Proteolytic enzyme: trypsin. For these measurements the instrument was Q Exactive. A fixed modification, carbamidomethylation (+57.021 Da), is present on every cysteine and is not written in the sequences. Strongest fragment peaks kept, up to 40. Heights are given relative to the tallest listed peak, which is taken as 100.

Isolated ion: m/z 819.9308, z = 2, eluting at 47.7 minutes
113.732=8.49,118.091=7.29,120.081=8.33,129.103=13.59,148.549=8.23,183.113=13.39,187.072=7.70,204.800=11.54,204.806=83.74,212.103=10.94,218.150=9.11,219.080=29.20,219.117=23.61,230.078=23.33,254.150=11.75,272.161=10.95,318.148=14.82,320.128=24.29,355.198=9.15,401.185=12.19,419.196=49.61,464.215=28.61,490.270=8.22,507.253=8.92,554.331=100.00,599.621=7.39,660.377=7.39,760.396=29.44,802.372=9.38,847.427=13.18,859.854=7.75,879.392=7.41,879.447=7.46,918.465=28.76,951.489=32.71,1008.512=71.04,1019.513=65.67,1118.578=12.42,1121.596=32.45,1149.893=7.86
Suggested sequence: VTAM[Oxidation]VLGPGDQPPAAAK
Assignment confidence: 90%
Chemical formula: C71H119N19O23S
Explained intensity: 49%
Bonds covered: 7 of 16
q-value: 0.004
Precursor neutral mass: 1637.847 Da
Explained peaks:
113.732=8.49 [?],118.091=7.29 [?],120.081=8.33 [?],129.103=13.59 [y1-H2O],148.549=8.23 [?],183.113=13.39 [b2-H2O],187.072=7.70 [?],204.800=11.54 [?],204.806=83.74 [?],212.103=10.94 [int(GPG)],218.150=9.11 [y2],219.080=29.20 [?],219.117=23.61 [?],230.078=23.33 [?],254.150=11.75 [b3-H2O],272.161=10.95 [b3],318.148=14.82 [int(AM[Oxidation]V)],320.128=24.29 [int(TAM[Oxidation])],355.198=9.15 [b4-CH4SO],401.185=12.19 [b4-H2O],419.196=49.61 [b4],464.215=28.61 [?],490.270=8.22 [?],507.253=8.92 [?],554.331=100.00 [y6],599.621=7.39 [?],660.377=7.39 [?],760.396=29.44 [?],802.372=9.38 [?],847.427=13.18 [?],859.854=7.75 [?],879.392=7.41 [?],879.447=7.46 [?],918.465=28.76 [?],951.489=32.71 [y10],1008.512=71.04 [y11],1019.513=65.67 [?],1118.578=12.42 [b12-CH4SO],1121.596=32.45 [y12],1149.893=7.86 [?]